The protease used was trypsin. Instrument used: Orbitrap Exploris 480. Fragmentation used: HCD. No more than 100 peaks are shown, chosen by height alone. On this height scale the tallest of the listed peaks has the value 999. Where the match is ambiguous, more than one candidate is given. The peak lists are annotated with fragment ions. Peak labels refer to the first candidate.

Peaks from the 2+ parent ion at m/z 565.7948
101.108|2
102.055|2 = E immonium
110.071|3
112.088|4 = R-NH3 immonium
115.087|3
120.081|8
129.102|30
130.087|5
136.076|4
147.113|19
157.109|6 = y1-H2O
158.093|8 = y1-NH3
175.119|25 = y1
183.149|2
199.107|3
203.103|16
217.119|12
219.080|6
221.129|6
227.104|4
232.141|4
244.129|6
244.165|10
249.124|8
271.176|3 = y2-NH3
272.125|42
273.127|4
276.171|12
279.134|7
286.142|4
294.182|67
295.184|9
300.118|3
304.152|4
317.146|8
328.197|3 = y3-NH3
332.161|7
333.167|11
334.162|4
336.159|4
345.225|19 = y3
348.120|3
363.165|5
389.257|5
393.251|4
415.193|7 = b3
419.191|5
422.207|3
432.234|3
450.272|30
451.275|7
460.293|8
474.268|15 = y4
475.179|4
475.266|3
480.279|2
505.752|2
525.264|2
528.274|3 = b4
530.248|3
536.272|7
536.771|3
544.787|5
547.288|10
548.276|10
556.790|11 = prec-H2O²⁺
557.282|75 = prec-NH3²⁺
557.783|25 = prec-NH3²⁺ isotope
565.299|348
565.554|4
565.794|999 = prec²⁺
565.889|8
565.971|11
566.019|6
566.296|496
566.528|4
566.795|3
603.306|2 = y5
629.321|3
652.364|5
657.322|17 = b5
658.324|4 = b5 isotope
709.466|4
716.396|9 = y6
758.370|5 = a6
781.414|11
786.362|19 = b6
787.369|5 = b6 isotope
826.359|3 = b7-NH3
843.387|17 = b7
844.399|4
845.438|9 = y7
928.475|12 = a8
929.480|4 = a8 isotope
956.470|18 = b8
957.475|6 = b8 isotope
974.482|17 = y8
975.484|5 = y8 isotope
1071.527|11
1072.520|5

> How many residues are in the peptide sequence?
9 amino acid residues.

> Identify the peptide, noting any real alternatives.
REEIEEGLR
Probability correct: 0.99
Runners-up: nothing close

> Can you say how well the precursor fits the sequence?
Since the calculated m/z is 565.7937, the error works out to +2.0 ppm.

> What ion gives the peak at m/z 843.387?
The m/z 843.387 peak is b7, meaning the first 7 residues (REEIEEG), charge 1+.

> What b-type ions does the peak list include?
b3, b4, b5, b6, b7 and b8.

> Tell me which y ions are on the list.
y1, y3, y4, y5, y6, y7 and y8.